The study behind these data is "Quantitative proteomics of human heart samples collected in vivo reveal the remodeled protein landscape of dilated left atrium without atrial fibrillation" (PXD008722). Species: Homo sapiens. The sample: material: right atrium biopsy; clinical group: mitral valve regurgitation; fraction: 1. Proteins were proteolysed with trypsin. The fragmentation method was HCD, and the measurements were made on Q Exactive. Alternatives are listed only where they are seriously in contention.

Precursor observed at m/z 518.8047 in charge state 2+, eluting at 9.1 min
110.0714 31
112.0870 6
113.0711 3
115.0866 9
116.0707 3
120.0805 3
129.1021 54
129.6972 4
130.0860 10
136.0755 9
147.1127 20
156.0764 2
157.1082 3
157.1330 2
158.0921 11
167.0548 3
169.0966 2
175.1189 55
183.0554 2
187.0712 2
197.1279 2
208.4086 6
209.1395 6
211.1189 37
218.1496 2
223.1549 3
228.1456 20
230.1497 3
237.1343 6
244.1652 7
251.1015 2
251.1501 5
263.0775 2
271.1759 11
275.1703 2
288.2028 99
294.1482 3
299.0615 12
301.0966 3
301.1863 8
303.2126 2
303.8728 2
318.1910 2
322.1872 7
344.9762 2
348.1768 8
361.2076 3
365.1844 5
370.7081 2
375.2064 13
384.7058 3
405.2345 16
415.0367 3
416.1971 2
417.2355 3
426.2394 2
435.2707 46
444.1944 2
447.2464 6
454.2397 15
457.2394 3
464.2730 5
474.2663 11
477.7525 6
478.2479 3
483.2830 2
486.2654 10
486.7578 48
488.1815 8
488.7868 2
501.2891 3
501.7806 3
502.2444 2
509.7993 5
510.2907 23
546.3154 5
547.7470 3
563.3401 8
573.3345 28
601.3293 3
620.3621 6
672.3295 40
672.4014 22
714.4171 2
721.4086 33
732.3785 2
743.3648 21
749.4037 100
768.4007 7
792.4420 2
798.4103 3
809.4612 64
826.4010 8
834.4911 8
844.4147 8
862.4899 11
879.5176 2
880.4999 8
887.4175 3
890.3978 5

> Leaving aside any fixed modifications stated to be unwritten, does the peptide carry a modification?
No, nothing to report.

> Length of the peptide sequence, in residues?
9 amino acid residues.

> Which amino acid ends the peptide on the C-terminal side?
R (arginine).

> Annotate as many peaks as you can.
749.4037 b7 | 288.2028 y2 | 809.4612 y7 | 175.1189 y1 | 211.1189 b2-NH3 | 721.4086 a7 | 110.0714 immonium H | 573.3345 y5 | 510.2907 precursor-NH3++ | 672.4014 y6 | 228.1456 b2 | 405.2345 y7++ | 375.2064 b7++ | 862.4899 b8 | 474.2663 y4 | 271.1759 y2-NH3 | 158.0921 y1-NH3 | 348.1768 b3-NH3 | 563.3401 b5 | 834.4911 a8 | 620.3621 b6 | 447.2464 b4-NH3 | 237.1343 int(HV) | 112.0870 immonium R-NH3 | 209.1395 int(HV-CO) | 464.2730 b4 | 509.7993 precursor-H2O++ | 546.3154 b5-NH3 | 157.1082 y1-H2O | 457.2394 y4-NH3 | 732.3785 b7-NH3 | 792.4420 y7-NH3 | 187.0712 int(GE) | 483.2830 y8++

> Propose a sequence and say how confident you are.
ARHVVGEIR
Chance of being right: 99%
Could also be: none in contention

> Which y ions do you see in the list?
y1, y2, y4, y5, y6, y7 and y8.